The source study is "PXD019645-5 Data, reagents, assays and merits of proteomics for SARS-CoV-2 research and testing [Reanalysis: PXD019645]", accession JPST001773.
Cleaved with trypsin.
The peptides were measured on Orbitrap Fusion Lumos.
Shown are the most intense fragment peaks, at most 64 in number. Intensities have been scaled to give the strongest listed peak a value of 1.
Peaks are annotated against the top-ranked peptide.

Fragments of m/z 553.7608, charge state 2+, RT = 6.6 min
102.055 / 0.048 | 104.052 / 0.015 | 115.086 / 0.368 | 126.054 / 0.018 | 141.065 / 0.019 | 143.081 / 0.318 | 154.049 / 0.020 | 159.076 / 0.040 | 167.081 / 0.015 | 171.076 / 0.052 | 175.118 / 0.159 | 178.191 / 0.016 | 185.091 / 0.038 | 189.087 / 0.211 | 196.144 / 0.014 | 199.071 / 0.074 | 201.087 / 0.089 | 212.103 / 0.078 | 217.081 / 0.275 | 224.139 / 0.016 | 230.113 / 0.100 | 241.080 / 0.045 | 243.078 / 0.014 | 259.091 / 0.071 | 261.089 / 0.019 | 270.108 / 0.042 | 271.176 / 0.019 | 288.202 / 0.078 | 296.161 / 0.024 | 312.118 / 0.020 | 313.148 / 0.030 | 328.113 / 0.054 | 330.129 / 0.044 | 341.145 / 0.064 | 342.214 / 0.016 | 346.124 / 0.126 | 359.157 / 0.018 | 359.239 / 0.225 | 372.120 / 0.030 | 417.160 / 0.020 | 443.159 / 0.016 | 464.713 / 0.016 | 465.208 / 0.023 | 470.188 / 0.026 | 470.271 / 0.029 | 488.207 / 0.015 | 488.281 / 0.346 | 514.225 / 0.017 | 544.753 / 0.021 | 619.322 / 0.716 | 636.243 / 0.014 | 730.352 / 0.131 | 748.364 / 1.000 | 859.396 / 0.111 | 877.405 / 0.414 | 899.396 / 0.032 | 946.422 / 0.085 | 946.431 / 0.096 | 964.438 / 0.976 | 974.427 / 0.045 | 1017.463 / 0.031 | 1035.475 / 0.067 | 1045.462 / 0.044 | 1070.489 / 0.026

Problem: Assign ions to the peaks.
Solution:
m/z 102.055: imm(E)
m/z 104.052: imm(M)
m/z 115.086: a2
m/z 141.065: internal-AS-H2O
m/z 143.081: b2
m/z 159.076: internal-AS
m/z 175.118: y1
m/z 189.087: internal-SE-CO
m/z 199.071: internal-SE-H2O
m/z 201.087: internal-EA
m/z 212.103: b3-H2O
m/z 217.081: internal-SE
m/z 230.113: b3
m/z 241.080: internal-EE-H2O
m/z 243.078: internal-EM-H2O
m/z 259.091: internal-EE
m/z 261.089: internal-EM
m/z 271.176: y2-NH3
m/z 288.202: y2
m/z 328.113: internal-SEE-H2O
m/z 341.145: b4-H2O
m/z 342.214: y3-NH3
m/z 346.124: internal-SEE
m/z 359.157: b4
m/z 359.239: y3
m/z 417.160: internal-ASEE
m/z 470.188: b5-H2O
m/z 470.271: y4-H2O
m/z 488.281: y4
m/z 544.753: precursor-H2O++
m/z 619.322: y5
m/z 730.352: y6-H2O
m/z 748.364: y6
m/z 859.396: y7-H2O
m/z 877.405: y7
m/z 946.431: y8-H2O
m/z 964.438: y8
m/z 1017.463: y9-H2O
m/z 1035.475: y9

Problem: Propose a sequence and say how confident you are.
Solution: AASEEMEALR (confidence 99%)

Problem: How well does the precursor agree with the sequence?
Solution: Expected m/z 553.7610; deviation -0.3 ppm.

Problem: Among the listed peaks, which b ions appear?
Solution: b2, b3 and b4.

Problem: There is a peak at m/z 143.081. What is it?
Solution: That's b2 at m/z 143.081, in other words the first 2 residues (AA), charge 1+.

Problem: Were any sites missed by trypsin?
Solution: No.